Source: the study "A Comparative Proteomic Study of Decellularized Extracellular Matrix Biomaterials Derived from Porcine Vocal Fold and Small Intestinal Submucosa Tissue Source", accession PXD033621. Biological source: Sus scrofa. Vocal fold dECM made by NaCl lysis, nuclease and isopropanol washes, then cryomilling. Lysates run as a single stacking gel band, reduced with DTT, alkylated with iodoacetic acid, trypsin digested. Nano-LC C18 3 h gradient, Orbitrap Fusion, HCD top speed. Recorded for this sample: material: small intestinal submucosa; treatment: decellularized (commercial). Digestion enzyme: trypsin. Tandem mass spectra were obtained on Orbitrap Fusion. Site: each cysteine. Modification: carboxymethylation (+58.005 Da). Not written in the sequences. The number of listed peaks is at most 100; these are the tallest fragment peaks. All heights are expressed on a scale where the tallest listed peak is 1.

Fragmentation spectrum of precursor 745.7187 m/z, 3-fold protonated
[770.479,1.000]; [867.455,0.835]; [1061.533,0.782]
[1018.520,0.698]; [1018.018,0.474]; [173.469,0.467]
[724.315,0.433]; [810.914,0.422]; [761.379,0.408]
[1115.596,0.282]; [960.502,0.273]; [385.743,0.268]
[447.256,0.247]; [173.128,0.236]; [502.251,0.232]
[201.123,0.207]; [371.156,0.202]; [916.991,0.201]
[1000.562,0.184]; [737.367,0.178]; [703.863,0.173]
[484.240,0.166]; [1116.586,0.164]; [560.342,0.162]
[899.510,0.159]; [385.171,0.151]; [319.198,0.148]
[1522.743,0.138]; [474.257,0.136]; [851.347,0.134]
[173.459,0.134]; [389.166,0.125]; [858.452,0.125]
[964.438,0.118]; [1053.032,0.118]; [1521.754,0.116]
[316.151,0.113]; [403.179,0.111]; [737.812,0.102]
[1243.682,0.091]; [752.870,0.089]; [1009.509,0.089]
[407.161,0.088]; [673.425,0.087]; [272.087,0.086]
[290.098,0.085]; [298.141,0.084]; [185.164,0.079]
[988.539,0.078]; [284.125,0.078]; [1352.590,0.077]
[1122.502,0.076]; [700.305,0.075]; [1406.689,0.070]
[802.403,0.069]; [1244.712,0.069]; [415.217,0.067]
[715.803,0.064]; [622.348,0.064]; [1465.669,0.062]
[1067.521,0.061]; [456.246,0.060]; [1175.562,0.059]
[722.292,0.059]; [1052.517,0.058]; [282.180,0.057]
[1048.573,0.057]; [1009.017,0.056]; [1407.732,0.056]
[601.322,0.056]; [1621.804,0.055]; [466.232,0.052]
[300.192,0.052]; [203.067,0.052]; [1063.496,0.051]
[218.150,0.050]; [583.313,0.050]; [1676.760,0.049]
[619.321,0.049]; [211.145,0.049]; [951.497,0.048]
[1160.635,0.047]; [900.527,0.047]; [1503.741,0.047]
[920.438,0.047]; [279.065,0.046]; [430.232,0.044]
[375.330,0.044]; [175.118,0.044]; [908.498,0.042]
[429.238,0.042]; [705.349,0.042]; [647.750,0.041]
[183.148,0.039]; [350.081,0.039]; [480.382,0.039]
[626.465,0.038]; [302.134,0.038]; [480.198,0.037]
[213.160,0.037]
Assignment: ISDSVLVDM[Dioxidation]KDTEPLIQTAK (0.90)
Mods: dioxidation on M9
Calculated mass: 2234.1352 Da
Error: -0.4 ppm
Share of listed intensity explained: 71%
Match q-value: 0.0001
Neutral mass: 2234.134 Da
Residues the ladder does not order: T12-E13, A19-K20
Matched peaks:
173.128 → a2
183.148 → internal-PL-CO
185.164 → internal-VL-CO
201.123 → b2
203.067 → internal-SD
211.145 → internal-PL
213.160 → internal-VL
218.150 → y2
272.087 → internal-SDS-H2O
279.065 → internal-DM[Dioxidation]
282.180 → internal-SVL-H2O
284.125 → internal-DSV-H2O
290.098 → internal-SDS
298.141 → b3-H2O
300.192 → internal-SVL
302.134 → internal-DSV
316.151 → b3
319.198 → y3
385.171 → b4-H2O
385.743 → y7++
389.166 → internal-SDSV
403.179 → b4
407.161 → internal-DM[Dioxidation]K
415.217 → internal-DSVL
430.232 → y4-NH3
447.256 → y4
474.257 → a5
484.240 → b5-H2O
502.251 → b5
560.342 → y5
622.348 → y11++
673.425 → y6
703.863 → y12++
752.870 → y13-NH3++
761.379 → y13++
770.479 → y7
802.403 → y14-NH3++
810.914 → y14++
858.452 → y15-H2O++
867.455 → y15++
916.991 → y16++
951.497 → y17-H2O++
960.502 → y17++
1000.562 → y9
1009.017 → y18-H2O++
1009.509 → b18++
1018.018 → y18++
1018.520 → y18++ isotope
1061.533 → y19++
1115.596 → y10
1243.682 → y11
1465.669 → b13
1503.741 → y13-H2O
1521.754 → y13